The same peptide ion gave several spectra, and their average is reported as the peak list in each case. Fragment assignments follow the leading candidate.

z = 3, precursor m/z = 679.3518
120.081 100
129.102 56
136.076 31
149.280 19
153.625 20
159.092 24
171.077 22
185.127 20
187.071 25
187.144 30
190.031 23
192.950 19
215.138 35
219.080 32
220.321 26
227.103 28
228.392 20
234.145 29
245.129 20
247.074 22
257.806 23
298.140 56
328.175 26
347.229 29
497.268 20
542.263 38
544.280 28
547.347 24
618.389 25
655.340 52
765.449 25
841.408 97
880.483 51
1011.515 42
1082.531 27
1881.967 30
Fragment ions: 234.15 = y2 | 347.23 = y3 | 547.35 = y5 | 618.39 = y6 | 765.45 = y7 | 880.48 = y8 | 1011.52 = y9 | 227.10 = b2 | 298.14 = b3 | 542.26 = b5 | 655.34 = b6 | 841.41 = b8 | 129.10 = y1-H2O | 185.13 = int LA | 187.07 = int AD | 219.08 = int MD-CO | 245.13 = int PF | 247.07 = int MD | 544.28 = int PFLAD | 120.08 = immonium F
Likeliest peptide: PEAPFLADLAMDFASILSK
Estimated confidence: very strong
Not ruled out: n/a
Modified residues: none; Share of listed intensity explained: 67%; Protein match: Dipeptide-binding protein (dppA, P23847); Location: 170-188; Organism: Escherichia coli

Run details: Sample: Escherichia coli. Method used for fragmentation: HCD.